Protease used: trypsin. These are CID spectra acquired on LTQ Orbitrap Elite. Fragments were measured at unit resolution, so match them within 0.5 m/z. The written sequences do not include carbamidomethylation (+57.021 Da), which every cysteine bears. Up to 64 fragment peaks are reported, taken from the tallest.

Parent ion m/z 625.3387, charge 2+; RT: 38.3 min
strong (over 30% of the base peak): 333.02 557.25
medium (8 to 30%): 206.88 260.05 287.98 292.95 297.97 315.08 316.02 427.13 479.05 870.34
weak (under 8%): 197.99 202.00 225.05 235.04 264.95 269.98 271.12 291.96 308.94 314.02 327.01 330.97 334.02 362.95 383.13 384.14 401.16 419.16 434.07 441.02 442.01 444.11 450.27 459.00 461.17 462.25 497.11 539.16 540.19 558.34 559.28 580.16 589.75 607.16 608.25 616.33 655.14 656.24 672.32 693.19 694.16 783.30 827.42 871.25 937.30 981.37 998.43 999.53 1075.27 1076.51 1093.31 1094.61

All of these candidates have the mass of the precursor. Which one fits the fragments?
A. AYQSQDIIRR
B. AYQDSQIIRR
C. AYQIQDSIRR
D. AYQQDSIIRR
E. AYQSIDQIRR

Candidate A: AYQSQDIIRR.

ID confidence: very high, 99%
Fragment ions: y2 at 330.97; y3 at 444.11; y4 at 557.25; y5 at 672.32; b2 at 235.04; b3 at 362.95; b6 at 693.19; b9 at 1075.27; y2-17 at 314.02; y3-17 at 427.13; y4-18 at 539.16; y6-17 at 783.30; y7-17 at 870.34; y8-17 at 998.43; a2 at 206.88; y4 13C at 558.34; b6 13C at 694.16; y7-17 13C at 871.25